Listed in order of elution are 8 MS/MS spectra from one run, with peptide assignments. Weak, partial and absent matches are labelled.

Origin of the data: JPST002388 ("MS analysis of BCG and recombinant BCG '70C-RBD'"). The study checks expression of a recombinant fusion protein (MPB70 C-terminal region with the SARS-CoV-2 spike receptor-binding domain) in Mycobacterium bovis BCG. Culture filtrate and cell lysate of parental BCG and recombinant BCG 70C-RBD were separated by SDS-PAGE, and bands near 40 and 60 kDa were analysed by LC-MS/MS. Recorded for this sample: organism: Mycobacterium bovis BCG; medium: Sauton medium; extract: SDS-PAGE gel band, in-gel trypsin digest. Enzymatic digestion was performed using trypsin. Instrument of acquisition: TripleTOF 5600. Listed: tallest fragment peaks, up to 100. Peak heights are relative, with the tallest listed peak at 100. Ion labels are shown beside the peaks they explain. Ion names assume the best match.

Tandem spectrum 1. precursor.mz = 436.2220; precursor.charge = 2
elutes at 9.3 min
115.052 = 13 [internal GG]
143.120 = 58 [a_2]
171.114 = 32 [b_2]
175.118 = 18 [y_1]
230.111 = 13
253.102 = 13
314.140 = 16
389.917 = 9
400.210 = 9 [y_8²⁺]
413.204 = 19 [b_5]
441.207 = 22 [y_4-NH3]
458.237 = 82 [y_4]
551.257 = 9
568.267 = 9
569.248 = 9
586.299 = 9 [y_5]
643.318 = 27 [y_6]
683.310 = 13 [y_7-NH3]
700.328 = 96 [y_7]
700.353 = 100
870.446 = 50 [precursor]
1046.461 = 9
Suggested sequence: AVGGQPADR via the M+1 peak
Conf.: good
Calculated monoisotopic mass: 869.4355 Da
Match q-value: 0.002

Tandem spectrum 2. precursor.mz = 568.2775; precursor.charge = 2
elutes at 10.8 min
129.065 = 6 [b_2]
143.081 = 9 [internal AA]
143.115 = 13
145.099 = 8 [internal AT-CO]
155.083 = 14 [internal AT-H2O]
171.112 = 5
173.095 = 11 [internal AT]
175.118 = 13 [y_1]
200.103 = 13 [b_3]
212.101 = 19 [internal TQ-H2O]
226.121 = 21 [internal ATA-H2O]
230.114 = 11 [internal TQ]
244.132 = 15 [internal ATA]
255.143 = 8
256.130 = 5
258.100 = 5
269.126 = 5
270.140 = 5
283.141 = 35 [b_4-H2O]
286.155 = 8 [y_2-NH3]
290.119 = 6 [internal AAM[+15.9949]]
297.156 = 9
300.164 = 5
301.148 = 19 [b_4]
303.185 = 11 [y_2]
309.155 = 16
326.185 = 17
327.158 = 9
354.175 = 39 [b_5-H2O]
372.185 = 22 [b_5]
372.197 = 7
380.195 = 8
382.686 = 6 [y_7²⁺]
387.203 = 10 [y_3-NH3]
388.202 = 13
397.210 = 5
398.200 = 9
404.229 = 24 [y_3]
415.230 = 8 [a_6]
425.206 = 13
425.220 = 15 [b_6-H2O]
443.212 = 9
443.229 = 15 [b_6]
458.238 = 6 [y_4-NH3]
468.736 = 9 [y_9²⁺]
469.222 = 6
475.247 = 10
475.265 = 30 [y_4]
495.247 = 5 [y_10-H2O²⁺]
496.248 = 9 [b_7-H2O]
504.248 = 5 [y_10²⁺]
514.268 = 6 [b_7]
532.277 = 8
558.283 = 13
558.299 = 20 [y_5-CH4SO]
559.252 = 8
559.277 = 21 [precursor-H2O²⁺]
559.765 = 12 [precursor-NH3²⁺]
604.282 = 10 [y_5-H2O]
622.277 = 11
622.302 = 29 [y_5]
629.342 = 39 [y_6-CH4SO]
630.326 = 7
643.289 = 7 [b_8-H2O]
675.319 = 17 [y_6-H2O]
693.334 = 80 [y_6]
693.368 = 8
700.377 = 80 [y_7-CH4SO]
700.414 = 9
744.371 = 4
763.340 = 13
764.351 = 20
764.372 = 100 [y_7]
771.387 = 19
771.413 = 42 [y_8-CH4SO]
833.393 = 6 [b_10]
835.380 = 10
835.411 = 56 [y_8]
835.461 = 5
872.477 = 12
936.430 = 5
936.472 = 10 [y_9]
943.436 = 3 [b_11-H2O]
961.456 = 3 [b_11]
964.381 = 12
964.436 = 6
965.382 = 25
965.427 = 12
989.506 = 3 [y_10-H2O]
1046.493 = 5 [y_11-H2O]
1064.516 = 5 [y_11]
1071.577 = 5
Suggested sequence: AGATAAAM[+15.9949]ATQR
Conf.: firm
Calculated monoisotopic mass: 1134.5452 Da
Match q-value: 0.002

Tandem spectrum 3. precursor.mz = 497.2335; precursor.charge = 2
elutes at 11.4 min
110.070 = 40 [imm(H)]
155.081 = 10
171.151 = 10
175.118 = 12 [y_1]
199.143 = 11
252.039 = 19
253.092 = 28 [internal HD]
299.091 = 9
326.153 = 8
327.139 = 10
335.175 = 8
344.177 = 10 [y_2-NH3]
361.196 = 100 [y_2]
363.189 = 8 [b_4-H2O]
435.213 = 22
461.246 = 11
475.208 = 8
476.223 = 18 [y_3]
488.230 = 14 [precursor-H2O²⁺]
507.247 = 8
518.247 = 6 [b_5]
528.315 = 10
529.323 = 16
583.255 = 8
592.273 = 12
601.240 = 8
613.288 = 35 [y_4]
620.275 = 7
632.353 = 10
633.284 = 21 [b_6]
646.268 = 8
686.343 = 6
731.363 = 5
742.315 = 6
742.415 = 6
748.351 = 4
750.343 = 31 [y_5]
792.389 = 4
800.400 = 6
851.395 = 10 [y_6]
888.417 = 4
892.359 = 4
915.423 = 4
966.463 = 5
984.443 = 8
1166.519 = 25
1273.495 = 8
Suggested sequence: AATHHDWR
Conf.: firm
Calculated monoisotopic mass: 992.4577 Da
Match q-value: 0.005

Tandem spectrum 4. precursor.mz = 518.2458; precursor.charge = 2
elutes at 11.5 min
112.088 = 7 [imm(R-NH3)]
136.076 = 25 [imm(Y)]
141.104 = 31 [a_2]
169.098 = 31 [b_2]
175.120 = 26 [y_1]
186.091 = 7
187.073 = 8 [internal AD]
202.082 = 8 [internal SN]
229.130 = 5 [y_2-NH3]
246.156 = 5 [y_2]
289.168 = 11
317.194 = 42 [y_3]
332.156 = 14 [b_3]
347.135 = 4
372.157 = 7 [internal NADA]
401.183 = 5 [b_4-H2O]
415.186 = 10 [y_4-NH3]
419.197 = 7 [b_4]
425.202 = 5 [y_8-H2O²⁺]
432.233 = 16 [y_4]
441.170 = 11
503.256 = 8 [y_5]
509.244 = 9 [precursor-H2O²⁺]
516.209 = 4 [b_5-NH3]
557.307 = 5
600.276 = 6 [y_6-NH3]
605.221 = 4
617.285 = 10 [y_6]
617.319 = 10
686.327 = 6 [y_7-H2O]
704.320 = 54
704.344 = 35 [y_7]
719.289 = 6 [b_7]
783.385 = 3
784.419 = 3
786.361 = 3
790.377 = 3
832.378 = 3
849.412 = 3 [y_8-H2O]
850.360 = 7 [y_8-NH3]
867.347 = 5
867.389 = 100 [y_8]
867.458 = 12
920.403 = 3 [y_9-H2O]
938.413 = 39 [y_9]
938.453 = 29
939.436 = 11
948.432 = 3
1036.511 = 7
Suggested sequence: PAYSNADAAR
Conf.: firm
Calculated monoisotopic mass: 1034.4781 Da
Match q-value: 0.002

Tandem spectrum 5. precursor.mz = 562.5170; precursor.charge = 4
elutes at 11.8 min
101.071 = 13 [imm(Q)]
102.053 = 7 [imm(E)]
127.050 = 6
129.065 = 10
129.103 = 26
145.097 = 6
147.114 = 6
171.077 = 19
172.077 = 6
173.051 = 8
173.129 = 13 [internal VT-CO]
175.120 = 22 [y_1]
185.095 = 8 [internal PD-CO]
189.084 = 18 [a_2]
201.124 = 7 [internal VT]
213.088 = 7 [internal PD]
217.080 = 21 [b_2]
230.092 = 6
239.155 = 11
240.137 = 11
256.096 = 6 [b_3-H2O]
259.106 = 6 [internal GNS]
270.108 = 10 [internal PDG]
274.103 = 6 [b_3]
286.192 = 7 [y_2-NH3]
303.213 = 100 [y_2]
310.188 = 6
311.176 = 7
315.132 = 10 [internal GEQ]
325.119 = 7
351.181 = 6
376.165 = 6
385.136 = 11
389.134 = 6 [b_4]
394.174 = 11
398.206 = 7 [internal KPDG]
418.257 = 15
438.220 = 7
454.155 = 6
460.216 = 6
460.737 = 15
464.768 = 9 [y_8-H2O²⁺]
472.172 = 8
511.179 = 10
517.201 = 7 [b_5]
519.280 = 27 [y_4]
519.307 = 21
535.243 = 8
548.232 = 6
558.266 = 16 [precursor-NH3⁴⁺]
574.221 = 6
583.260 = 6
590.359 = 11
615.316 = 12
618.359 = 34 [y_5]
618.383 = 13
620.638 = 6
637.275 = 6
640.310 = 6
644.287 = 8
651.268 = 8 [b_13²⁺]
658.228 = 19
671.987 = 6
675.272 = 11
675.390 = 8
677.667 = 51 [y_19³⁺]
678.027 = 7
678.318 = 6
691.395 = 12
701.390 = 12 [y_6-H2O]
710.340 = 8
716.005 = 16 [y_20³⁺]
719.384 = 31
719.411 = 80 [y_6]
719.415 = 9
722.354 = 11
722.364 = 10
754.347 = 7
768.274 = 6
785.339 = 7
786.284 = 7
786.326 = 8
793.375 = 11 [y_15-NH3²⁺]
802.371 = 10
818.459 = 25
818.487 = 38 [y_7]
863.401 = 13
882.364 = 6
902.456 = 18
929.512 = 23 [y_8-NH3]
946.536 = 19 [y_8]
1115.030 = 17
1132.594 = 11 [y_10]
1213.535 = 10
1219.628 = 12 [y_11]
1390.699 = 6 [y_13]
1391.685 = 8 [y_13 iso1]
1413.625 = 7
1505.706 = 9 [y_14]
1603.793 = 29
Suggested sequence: TDGN[+0.9840]QKPDGNSGEQVTVTDKR
Conf.: fair
Next best: TDGNQKPDGN[+0.9840]SGEQVTVTDKR, speculative

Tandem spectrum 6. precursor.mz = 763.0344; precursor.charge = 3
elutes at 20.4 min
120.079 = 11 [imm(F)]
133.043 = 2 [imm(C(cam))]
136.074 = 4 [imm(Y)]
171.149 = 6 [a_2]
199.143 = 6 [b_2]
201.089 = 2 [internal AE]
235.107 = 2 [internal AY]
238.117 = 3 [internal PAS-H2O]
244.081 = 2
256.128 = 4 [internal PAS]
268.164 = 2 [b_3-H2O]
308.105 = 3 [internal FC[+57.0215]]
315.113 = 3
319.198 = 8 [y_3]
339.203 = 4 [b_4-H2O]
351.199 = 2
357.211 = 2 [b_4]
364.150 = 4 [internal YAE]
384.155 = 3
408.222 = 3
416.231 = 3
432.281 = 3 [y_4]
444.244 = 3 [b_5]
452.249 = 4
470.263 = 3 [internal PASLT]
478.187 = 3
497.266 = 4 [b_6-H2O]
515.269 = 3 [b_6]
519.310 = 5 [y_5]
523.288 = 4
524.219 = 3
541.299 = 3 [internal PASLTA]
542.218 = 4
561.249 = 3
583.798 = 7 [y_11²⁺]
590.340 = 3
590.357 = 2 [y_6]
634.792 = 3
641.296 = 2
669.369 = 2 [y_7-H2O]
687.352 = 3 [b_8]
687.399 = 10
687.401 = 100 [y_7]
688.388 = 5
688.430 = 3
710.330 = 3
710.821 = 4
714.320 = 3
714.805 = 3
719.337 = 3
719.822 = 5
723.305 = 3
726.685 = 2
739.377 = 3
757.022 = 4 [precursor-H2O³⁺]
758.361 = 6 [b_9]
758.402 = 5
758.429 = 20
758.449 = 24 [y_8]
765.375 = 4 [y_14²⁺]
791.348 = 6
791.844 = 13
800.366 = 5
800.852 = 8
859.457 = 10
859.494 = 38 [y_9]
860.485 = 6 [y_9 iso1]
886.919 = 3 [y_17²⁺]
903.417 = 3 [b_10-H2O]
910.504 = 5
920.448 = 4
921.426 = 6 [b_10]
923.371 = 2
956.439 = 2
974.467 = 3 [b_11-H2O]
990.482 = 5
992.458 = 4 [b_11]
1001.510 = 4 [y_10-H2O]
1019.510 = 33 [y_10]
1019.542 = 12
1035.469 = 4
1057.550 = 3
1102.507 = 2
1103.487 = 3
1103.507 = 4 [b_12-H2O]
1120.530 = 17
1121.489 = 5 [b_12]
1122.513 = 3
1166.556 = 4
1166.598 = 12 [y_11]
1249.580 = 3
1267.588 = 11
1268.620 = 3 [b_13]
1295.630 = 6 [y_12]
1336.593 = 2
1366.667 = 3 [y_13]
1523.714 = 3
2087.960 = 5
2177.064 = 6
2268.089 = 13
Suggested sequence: VVSASAN[+0.9840]GAYAEFC[+57.0215]TAPASLTAK
Conf.: good
Calculated monoisotopic mass: 2286.0838 Da
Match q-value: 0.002

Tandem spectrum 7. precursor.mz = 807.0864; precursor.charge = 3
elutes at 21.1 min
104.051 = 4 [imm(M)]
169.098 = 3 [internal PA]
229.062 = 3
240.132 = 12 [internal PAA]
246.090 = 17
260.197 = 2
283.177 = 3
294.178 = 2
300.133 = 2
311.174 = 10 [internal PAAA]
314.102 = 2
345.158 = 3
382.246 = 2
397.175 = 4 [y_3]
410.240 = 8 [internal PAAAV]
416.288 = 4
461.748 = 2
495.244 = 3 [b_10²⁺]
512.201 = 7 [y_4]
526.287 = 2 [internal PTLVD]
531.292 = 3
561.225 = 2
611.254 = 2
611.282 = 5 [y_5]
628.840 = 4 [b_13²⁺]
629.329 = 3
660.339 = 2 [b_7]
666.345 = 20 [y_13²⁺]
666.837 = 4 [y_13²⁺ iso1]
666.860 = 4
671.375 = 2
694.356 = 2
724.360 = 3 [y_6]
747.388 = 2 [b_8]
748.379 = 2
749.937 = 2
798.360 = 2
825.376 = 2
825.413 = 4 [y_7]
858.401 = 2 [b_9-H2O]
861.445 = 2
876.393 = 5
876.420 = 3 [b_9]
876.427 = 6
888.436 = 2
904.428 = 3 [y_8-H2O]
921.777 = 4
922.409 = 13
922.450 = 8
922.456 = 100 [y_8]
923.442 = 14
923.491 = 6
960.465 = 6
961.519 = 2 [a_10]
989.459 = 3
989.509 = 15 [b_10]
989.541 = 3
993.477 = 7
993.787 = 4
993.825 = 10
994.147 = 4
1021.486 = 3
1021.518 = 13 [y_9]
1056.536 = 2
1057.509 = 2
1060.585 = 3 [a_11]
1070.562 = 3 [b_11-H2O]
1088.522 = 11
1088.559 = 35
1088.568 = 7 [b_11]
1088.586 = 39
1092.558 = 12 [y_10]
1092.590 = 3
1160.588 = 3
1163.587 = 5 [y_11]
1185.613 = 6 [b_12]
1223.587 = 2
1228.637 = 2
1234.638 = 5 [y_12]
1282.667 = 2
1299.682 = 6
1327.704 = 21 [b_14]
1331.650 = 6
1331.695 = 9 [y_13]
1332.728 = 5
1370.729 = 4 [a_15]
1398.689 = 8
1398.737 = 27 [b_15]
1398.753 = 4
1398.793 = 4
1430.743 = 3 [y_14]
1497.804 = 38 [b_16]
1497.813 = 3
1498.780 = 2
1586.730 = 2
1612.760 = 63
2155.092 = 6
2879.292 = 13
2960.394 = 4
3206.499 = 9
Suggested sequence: AGPPTVHSEIVPAAAVPTLVDM[+31.9898]SK
Conf.: good
Calculated monoisotopic mass: 2418.2465 Da
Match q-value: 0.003

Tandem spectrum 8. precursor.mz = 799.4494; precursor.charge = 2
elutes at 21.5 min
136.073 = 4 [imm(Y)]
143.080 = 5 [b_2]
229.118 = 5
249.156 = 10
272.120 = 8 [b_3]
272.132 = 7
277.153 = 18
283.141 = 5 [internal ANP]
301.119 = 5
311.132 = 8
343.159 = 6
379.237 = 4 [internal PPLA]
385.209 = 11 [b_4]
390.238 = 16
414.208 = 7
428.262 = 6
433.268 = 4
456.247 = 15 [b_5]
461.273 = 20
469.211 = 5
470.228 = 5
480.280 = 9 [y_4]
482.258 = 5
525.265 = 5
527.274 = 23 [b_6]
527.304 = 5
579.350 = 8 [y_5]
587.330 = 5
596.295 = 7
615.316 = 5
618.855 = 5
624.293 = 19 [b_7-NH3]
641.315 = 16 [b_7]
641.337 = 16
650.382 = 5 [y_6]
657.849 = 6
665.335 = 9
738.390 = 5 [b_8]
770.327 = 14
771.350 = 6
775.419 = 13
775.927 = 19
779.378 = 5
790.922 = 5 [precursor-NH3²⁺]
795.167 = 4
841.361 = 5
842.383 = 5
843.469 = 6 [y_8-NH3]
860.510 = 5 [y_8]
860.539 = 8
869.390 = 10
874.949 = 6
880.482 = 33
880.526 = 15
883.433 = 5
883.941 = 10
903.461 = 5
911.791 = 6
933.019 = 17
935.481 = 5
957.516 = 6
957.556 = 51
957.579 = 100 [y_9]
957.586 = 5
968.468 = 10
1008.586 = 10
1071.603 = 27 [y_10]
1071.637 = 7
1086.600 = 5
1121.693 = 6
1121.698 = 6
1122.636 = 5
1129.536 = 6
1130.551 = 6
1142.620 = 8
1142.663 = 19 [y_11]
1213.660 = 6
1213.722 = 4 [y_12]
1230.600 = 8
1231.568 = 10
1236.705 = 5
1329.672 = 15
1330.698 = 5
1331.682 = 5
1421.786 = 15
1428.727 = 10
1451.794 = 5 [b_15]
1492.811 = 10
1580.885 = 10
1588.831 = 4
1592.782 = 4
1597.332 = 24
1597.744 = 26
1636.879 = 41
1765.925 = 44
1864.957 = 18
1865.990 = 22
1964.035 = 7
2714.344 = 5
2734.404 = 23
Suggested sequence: AAEIAANPPLAVYGIK
Conf.: firm
Calculated monoisotopic mass: 1596.8875 Da
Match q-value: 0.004